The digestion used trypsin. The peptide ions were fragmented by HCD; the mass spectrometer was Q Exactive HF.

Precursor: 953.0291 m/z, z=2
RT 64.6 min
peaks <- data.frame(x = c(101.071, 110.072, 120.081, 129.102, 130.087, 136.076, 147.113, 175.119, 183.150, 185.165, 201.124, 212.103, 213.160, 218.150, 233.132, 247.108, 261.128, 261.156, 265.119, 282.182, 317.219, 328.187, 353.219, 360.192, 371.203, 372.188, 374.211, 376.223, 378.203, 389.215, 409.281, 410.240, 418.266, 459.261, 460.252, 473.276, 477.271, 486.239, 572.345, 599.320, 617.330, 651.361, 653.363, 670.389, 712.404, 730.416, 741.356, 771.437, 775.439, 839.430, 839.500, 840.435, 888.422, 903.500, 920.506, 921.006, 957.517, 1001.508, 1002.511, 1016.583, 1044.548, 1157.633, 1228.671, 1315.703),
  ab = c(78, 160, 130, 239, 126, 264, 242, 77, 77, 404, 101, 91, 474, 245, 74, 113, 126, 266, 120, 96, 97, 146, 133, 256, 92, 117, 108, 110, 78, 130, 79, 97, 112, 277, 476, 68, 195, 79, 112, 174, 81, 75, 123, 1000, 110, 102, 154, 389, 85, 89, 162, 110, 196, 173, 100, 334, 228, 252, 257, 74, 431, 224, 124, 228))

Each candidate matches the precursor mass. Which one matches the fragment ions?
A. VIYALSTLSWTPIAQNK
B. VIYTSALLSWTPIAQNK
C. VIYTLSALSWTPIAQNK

C. The number of matched b and y ions is 12 for A, 13 for B and 15 for C.

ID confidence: 99%
Assignments: immonium Q at 101.07, y1-H2O+ at 129.10, y1-NH3+ at 130.09, immonium Y at 136.08, y1+ at 147.11, a2+ at 185.17, LS internal at 201.12, b2+ at 213.16, YT-H2O internal at 247.11, y2+ at 261.16, YT internal at 265.12, PIA internal at 282.18, IYT-H2O internal at 360.19, y3-H2O+ at 371.20, y3-NH3+ at 372.19, b3+ at 376.22, IYT internal at 378.20, y3+ at 389.22, PIAQ internal at 410.24, b4-H2O+ at 459.26, y4+ at 460.25, b4+ at 477.27, b5-H2O+ at 572.35, y6-NH3+ at 653.36, y6+ at 670.39, b7-H2O+ at 730.42, y7+ at 771.44, y16++ at 903.50, y8+ at 957.52, y9+ at 1044.55, y10+ at 1157.63, y11+ at 1228.67, y12+ at 1315.70
Probably mixed in: VLDFEHFLPM(ox)LQTVAK (2+, m/z 952.50): y2+ at 218.15, y3+ at 317.22, b3+ at 328.19, y4+ at 418.27, b6+ at 741.36, b7+ at 888.42, b8+ at 1001.51, y9+ at 1016.58